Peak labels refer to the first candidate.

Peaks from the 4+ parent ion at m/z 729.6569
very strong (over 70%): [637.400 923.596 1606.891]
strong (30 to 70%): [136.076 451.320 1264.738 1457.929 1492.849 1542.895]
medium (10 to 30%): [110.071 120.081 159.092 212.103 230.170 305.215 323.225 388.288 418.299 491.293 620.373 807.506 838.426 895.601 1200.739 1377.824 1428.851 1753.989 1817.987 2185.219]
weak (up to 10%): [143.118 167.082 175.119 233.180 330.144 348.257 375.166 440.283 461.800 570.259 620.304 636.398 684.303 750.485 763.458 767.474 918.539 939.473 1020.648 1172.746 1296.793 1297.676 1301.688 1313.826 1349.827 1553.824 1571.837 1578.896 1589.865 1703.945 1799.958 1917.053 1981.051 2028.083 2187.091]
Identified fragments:
mz,ion
451.320,y1
637.400,y2
750.485,y3
807.506,y4
491.293,b1
923.596,b2
1020.648,b3
1264.738,b5
1377.824,b6
1492.849,b7
1606.891,b8
1703.945,b9
1817.987,b10
1981.051,b11
620.373,y2-NH3
918.539,y5-NH3
939.473,y13-H2O(2+)
1200.739,b5-CH4SO
1313.826,b6-CH4SO
1428.851,b7-CH4SO
1542.895,b8-CH4SO
1589.865,b8-NH3
1753.989,b10-CH4SO
1917.053,b11-CH4SO
895.601,a2
1349.827,a6
1578.896,a8
212.103,internal NP
375.166,internal PNY
570.259,internal PPM(ox)ID
684.303,internal PPM(ox)IDN
136.076,imm(Y)
159.092,imm(W)
305.215,intact tag
Possible identities:
* (tmtpro)-WK(tmtpro)PPM(ox)IDNPNYQGIWK(tmtpro), probability 0.75
* (tmtpro)-WK(tmtpro)PP(ox)MIDNPNYQGIWK(tmtpro), probability 0.15
The peaks do not settle the modification site.
Source protein: Calnexin (Canx, P35565); Protein's organism: Rattus norvegicus; Neutral mass: 2914.598 Da

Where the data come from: The specimen is from Rattus norvegicus. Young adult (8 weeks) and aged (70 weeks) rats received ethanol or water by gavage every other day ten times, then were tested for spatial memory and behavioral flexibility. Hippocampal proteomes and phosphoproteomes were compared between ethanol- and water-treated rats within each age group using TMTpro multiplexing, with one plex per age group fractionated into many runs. Sample conditions: material: hippocampus; time: aged (70 weeks old at start); tmt mix: ethanol gavage and water gavage rats; fraction: 20. The digesting enzyme was trypsin. MS/MS acquired on Q Exactive HF.